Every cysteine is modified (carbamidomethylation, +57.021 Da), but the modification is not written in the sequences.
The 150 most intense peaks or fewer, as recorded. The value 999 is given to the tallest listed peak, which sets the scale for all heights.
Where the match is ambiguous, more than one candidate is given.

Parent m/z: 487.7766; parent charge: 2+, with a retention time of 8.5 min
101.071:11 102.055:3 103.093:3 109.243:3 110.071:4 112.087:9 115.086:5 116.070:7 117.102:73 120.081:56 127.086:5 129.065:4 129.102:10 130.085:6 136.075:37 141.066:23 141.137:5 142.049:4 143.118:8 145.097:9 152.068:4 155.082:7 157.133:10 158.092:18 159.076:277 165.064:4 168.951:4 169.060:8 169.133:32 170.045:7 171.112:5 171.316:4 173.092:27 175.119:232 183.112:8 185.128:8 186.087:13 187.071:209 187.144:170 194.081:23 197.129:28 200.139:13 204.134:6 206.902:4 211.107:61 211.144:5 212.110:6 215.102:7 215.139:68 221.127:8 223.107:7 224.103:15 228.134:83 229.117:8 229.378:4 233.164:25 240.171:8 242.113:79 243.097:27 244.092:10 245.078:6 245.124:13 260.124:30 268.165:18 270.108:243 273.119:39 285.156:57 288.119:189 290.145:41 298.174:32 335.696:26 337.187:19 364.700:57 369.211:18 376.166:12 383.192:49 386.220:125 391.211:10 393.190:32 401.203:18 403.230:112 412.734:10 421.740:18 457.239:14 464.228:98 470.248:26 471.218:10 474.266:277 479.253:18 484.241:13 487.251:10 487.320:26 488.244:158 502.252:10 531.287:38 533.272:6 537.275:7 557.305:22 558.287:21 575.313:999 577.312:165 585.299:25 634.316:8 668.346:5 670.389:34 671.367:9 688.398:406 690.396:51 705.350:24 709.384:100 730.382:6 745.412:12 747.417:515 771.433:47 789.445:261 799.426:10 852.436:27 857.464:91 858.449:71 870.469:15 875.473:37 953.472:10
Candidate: VQGILAMSR, probability 99%
Modifications: none
Chemical formula: C41H75N13O12S
Calculated mass: 973.5379 Da
Mass error: +0.8 ppm
Matched intensity: 24%
Neutral mass: 973.539 Da
Fragment ions: 101.071: imm. Q | 112.087: imm. R-NH3 | 158.092: y1-NH3 | 175.119: y1 | 200.139: a2 | 211.107: b2-NH3 | 212.110: b2-NH3 isotope | 224.103: y4-NH3++ | 228.134: b2 | 245.124: y2-NH3 | 285.156: b3 | 337.187: y6-NH3++ | 376.166: y3-NH3 | 393.190: y3 | 464.228: y4 | 577.312: y5 | 690.396: y6 | 747.417: y7 | 857.464: y8-H2O | 858.449: y8-NH3 | 875.473: y8

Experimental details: Sample conditions: material: cells. Peptides were produced with trypsin as the protease. Note that the instrument was Orbitrap Fusion Lumos.